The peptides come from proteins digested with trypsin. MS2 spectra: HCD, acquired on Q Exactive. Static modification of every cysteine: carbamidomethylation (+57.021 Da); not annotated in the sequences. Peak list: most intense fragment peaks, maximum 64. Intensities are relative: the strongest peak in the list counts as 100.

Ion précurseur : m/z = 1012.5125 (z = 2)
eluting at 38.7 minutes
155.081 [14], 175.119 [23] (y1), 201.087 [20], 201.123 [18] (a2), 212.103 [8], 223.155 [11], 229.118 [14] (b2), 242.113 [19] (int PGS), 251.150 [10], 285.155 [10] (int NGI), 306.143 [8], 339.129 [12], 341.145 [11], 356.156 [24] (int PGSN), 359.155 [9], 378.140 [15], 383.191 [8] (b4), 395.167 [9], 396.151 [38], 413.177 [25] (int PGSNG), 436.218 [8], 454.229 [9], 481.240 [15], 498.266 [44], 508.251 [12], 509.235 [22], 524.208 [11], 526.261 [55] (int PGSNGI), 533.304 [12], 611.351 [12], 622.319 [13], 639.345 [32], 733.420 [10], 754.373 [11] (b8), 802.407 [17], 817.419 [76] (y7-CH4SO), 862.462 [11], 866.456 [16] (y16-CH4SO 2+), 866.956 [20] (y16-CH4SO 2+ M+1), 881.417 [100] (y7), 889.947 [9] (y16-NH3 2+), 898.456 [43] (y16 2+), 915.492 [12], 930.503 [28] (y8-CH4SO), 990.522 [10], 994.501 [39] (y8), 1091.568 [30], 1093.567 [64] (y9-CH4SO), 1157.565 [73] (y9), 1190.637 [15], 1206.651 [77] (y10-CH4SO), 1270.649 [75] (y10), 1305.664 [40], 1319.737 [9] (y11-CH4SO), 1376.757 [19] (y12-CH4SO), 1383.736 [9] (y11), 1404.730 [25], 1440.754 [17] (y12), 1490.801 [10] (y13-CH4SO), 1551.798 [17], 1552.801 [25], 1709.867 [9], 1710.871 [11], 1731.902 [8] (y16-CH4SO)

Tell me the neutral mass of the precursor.
Result 2023.010 Da; calc: (m/z − 1.00728) × 2.

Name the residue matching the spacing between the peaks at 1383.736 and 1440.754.
For a gap of 57.018, the match is glycine (G), with residue mass 57.021.

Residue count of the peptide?
Peptide length = 18 residues.

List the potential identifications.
{"VEPGSNGIIYLPYLM(+15.99)GER": "99%"}